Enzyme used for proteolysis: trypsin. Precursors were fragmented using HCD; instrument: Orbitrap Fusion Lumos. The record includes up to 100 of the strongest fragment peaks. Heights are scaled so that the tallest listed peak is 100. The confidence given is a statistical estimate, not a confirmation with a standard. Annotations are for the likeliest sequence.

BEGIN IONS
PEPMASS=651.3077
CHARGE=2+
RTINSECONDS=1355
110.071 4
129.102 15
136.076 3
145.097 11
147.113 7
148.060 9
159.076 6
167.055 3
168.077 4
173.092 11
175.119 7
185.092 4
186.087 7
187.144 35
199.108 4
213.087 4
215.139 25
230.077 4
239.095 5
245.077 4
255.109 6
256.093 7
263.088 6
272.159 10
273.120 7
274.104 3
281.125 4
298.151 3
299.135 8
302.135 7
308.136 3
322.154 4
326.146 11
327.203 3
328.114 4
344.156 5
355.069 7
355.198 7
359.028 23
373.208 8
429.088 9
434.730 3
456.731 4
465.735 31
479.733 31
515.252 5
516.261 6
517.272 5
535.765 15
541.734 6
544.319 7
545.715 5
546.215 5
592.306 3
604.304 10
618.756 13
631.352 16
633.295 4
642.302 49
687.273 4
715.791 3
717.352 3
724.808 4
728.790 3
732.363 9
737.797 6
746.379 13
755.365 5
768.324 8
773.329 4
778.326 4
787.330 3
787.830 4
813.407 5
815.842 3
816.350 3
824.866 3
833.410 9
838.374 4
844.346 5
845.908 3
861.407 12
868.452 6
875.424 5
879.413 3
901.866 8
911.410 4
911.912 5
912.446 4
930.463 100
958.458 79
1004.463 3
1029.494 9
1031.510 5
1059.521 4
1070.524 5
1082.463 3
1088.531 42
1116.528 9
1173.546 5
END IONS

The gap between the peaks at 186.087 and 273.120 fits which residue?
The spacing of 87.033 matches serine (S), whose residue mass is 87.032.

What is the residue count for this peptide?
14 residues long.

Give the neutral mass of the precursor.
By the relation M = (m/z − 1.00728) × 2, M is 1300.601 Da.

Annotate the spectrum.
168.077: b2-H2O, 175.119: y1, 186.087: b2, 255.109: b3-H2O, 256.093: b3-NH3, 273.120: b3, 326.146: b4-H2O, 328.114: int(PDD), 344.156: b4, 479.733: y10++, 515.252: y11++, 544.319: y6, 631.352: y7, 642.302: precursor-H2O++, 746.379: y8, 861.407: y9, 958.458: y10, 1029.494: y11, 1116.528: y12, 1173.546: y13

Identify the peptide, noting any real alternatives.
QGSAPDDSGAGLAR
Confidence: 99%
Alternatives: none
Looks chimeric with: TLGTPTQSGSTPR, charge 2, m/z 651.83; its peaks: 215.139: b2, 272.159: b3, 373.208: b4, 517.272: y5, 604.304: y6, 732.363: y7, 833.410: y8, 930.463: y9, 1031.510: y10, 1088.531: y11